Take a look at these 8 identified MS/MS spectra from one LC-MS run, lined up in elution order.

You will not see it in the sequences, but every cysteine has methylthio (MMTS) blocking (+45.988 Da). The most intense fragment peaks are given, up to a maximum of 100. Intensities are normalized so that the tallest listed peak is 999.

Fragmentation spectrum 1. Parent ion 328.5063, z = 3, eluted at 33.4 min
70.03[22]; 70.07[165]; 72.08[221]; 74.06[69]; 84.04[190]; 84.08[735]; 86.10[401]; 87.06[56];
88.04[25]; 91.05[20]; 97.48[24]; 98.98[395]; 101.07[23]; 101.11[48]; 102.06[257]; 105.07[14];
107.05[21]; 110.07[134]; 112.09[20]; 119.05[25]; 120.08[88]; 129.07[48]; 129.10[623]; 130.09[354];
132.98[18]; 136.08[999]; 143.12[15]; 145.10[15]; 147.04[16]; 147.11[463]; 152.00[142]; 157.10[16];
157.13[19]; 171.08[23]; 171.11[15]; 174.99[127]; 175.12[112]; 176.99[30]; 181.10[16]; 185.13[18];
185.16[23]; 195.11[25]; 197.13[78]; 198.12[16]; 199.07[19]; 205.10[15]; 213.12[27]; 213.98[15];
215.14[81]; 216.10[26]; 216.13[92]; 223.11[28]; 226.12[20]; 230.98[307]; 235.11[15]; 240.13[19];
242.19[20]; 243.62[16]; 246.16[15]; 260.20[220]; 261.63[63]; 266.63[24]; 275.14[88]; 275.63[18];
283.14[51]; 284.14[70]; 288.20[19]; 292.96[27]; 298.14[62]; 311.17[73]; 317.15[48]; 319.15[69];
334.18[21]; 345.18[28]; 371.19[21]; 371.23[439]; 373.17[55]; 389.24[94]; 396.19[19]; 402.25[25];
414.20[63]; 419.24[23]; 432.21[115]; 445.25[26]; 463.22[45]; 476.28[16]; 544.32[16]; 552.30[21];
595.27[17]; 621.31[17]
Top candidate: SKESYELK (0.99)
Calculated mass: 982.4971 Da
Identified fragments:
74.06	y1++
84.04	imm(E-H2O)
84.08	imm(K-NH3)
86.10	imm(L/I)
101.11	imm(K)
102.06	imm(E)
129.10	y1-H2O
130.09	y1-NH3
136.08	imm(Y)
147.11	y1
198.12	b2-H2O
216.13	b2
242.19	y2-H2O
260.20	y2
298.14	b5++
345.18	b3
371.23	y3-H2O
389.24	y3
414.20	b4-H2O
432.21	b4
552.30	y4
595.27	b5
621.31	y5-H2O

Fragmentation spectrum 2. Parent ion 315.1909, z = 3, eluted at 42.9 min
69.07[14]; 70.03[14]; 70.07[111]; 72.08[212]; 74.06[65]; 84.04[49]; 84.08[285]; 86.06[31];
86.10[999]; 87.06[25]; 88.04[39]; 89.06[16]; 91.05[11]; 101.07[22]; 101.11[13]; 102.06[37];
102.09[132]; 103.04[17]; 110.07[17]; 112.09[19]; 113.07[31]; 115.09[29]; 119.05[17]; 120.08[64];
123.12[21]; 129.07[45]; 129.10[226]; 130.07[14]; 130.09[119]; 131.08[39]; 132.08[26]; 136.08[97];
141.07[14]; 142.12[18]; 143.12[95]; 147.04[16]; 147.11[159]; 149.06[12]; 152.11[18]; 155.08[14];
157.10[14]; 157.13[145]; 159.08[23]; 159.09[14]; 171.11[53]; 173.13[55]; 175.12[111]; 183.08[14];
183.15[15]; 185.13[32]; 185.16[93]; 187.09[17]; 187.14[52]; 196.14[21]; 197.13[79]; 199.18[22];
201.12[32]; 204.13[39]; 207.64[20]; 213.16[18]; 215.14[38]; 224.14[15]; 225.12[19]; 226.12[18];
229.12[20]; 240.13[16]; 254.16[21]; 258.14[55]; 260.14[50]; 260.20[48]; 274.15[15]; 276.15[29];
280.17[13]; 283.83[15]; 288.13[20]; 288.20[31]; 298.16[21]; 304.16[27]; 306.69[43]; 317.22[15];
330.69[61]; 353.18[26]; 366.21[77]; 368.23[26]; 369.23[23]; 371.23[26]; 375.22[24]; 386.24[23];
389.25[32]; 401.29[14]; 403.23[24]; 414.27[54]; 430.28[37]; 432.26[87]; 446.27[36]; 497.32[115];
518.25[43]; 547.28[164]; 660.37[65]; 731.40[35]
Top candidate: LVALDKER (0.99)
Calculated mass: 942.5498 Da
Identified fragments:
72.08	imm(V)
84.04	imm(E-H2O)
84.08	imm(K-NH3)
86.10	imm(L/I)
88.04	imm(D)
101.11	imm(K)
102.06	imm(E)
112.09	imm(R-NH3)
175.12	y1
185.16	a2
213.16	b2
274.15	y4++
304.16	y2
330.69	y5++
366.21	y6++
432.26	y3
547.28	y4
660.37	y5
731.40	y6

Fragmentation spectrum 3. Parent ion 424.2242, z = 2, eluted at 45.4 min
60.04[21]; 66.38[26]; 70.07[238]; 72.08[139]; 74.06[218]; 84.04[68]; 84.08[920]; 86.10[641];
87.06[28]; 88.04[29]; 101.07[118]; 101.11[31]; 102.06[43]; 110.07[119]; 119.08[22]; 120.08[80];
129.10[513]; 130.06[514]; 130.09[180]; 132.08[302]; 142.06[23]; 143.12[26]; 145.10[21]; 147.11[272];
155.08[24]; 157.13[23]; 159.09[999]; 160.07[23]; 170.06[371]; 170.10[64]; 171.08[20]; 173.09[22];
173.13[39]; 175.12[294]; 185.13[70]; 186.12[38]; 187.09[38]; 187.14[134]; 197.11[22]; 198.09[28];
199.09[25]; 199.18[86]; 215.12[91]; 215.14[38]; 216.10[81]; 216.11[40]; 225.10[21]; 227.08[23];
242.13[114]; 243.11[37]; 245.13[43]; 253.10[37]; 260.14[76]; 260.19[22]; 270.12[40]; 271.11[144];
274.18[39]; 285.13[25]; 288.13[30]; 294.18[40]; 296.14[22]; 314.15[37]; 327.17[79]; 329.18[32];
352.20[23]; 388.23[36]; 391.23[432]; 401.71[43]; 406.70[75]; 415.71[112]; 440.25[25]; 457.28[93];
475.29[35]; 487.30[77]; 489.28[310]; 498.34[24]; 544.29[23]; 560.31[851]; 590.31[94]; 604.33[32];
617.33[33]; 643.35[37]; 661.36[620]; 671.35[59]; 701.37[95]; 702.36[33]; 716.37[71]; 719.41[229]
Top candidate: WTATNVR (0.99)
Calculated mass: 846.4348 Da
Identified fragments:
72.08	imm(V)
74.06	imm(T)
87.06	imm(N)
159.09	imm(W)
175.12	y1
260.14	a2
270.12	b2-H2O
274.18	y2
288.13	b2
388.23	y3
415.71	p-NH3++
489.28	y4
560.31	y5
643.35	y6-H2O
661.36	y6

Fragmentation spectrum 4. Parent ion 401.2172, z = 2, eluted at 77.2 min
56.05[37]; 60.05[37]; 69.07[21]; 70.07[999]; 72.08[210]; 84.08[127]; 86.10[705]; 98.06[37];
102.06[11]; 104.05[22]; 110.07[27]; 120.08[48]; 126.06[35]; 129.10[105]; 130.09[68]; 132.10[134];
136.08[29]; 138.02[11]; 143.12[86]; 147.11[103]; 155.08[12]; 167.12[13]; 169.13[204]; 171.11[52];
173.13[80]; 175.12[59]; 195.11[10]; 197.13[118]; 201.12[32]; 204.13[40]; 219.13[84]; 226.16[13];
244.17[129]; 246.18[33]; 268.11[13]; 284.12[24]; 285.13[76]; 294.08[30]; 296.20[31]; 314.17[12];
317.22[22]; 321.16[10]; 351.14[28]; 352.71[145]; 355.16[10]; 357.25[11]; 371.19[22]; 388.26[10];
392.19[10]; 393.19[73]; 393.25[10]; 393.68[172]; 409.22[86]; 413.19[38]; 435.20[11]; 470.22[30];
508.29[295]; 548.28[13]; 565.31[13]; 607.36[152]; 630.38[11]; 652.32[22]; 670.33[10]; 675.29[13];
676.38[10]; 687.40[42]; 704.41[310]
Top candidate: FHQGLSI (0.99)
Calculated mass: 800.4181 Da
Identified fragments:
60.05	imm(S)
86.10	imm(L/I)
110.07	imm(H)
120.08	imm(F)
132.10	y1
201.12	y2-H2O
219.13	y2
285.13	b2
413.19	b3
470.22	b4
652.32	b6-H2O
670.33	b6

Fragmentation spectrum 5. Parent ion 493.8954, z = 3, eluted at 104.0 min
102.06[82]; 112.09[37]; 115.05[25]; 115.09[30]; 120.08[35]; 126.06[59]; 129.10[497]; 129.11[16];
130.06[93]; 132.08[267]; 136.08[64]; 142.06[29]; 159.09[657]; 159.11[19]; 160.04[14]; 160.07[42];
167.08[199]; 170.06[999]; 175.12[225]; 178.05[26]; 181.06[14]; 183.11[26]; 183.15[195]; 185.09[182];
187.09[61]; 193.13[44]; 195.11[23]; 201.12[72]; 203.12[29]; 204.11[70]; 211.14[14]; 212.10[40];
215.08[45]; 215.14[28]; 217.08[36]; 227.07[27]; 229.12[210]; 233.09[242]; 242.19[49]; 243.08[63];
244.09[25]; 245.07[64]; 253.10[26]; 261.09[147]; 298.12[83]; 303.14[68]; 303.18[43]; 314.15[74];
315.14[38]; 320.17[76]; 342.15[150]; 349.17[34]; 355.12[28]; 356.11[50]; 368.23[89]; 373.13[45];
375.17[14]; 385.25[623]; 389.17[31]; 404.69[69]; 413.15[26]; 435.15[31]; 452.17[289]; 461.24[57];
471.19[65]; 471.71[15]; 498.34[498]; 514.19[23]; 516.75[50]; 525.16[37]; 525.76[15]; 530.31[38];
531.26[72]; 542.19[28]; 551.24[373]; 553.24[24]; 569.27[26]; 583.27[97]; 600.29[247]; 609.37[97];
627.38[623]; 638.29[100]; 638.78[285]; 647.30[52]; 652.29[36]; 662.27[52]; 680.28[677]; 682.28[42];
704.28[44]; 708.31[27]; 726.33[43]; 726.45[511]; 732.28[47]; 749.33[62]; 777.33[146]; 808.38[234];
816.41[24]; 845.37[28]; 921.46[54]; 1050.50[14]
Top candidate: WQDELKEVCQR (0.99)
Calculated mass: 1478.6646 Da
Identified fragments:
102.06	imm(E)
112.09	imm(R-NH3)
129.11	imm(R)
159.09	imm(W)
175.12	y1
298.12	b2-NH3
303.18	y2
315.14	b2
355.12	QDE-H2O internal
373.13	QDE internal
404.69	y6++
413.15	b3-NH3
435.15	y3-NH3
452.17	y3
461.24	y7++
516.75	y8-H2O++
525.76	y8++
542.19	b4-NH3
551.24	y4
583.27	y9++
638.29	y10-H2O++
638.78	y10-NH3++
647.30	y10++
680.28	y5
808.38	y6
921.46	y7
1050.50	y8

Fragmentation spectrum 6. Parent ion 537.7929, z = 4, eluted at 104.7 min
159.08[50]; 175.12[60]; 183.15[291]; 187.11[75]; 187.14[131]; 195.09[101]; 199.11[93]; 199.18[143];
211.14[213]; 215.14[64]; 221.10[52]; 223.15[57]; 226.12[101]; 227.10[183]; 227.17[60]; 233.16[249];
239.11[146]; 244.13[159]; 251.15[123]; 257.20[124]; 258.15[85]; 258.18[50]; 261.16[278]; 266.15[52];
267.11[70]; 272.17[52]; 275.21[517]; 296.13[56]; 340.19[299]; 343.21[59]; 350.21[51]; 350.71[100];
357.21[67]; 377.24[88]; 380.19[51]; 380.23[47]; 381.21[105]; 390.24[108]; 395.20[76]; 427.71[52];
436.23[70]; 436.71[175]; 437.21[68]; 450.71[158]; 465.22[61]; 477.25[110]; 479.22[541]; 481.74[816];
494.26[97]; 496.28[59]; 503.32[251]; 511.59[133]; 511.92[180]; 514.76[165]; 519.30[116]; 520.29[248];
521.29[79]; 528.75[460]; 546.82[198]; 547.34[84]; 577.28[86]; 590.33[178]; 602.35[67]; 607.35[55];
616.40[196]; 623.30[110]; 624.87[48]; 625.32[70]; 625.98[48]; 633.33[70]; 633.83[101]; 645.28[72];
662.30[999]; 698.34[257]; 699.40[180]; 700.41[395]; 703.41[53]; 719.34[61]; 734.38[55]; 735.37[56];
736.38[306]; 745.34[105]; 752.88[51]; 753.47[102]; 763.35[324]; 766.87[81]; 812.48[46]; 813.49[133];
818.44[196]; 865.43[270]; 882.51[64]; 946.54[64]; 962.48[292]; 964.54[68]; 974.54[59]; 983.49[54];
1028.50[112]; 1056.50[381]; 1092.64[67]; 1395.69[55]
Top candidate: RFGWDTHGVPIEHIIDKK (0.90)
Calculated mass: 2147.1276 Da
Identified fragments:
187.11	y3-NH3++
257.20	y2-H2O
258.18	y2-NH3
275.21	y2
296.13	THG internal
357.21	IDK internal
377.24	y6++
380.19	IEH internal
390.24	y3
395.20	THGV internal
450.71	b7++
477.25	PIEH internal
479.22	b8++
496.28	y13+++
503.32	y4
511.59	b13+++
511.92	b13+++ 13C
528.75	b9++
546.82	y9++
577.28	b10++
590.33	PIEHI internal
616.40	y5
624.87	y11++
625.32	b16+++
633.83	b11++
645.28	b5-NH3
662.30	b5
698.34	b12++
703.41	PIEHII internal
745.34	b6-H2O
763.35	b6
766.87	b13++
882.51	y7
1028.50	a9
1056.50	b9
1092.64	y9
1395.69	b12
Another precursor seems to contribute: LPEIEAFEK (2+, m/z 538.29): b2 211.14, b3 340.19, y4 494.26, y5 623.30, y6 736.38, y7 865.43, y8 962.48

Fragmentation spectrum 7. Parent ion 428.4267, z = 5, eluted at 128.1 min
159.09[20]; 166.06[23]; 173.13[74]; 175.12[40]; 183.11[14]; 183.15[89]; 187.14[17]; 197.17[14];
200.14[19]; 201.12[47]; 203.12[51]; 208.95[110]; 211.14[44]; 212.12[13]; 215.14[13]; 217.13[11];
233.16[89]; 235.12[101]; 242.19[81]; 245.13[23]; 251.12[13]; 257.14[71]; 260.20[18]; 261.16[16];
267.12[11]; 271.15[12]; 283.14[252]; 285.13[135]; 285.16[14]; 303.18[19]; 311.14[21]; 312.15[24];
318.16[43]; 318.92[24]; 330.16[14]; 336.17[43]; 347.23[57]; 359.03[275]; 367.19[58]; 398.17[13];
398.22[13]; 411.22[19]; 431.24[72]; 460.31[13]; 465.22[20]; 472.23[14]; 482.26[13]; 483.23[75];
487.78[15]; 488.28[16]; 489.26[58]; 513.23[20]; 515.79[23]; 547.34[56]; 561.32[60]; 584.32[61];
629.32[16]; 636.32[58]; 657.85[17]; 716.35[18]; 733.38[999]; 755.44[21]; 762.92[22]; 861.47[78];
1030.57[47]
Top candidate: TPHFMPIFHFQAHSLSIK (0.90)
Calculated mass: 2137.0931 Da
Identified fragments:
242.19	y2-H2O
260.20	y2
318.16	b3-H2O
336.17	b3
347.23	y3
460.31	y4
465.22	b4-H2O
483.23	b4
515.79	y9++
547.34	y5
584.32	y10++
657.85	y11++
755.44	y7
762.92	y13++
1030.57	y9
Another precursor seems to contribute: YFLKPFWQR (3+, m/z 428.90): y1 175.12, y2 303.18, b2 311.14, y3 489.26, y4 636.32, y5 733.38, y6 861.47

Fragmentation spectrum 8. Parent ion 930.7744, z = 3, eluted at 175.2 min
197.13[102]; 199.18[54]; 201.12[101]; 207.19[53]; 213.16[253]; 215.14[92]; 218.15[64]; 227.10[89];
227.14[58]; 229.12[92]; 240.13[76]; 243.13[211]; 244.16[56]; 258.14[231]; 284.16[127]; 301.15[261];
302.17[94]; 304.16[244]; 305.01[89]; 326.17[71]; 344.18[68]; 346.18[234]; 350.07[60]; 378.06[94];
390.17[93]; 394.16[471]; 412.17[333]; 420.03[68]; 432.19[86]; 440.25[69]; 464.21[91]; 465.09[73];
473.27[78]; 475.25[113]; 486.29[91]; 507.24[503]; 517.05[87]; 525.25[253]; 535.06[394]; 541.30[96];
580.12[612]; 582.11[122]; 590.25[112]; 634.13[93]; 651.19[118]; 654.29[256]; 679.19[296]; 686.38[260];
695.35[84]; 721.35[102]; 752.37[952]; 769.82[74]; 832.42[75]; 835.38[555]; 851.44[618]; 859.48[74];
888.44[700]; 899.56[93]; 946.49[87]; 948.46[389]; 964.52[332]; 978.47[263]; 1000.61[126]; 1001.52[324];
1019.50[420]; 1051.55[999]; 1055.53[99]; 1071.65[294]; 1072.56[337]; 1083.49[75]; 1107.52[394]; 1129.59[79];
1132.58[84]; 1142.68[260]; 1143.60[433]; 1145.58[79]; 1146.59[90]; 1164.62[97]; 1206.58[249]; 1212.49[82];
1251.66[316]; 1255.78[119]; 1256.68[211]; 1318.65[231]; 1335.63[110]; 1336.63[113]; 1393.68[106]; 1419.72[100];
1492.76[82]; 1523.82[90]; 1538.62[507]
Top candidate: NSVYMGSAAMAEFLADIALCPLEATR (0.90)
Calculated mass: 2789.2897 Da
Identified fragments:
301.15	b3
464.21	b4
686.38	y6
835.38	y7
948.46	y8
1019.50	y9
1132.58	y10
1212.49	b12
1318.65	y12

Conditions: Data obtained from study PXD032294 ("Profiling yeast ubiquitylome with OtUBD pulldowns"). Sampled organism(s): Saccharomyces cerevisiae. Experimental condition: material: whole cell lysate, affinity pulldown eluate; medium: YPD; time: mid-exponential phase. Cleaved with trypsin. Instrument | Q Exactive.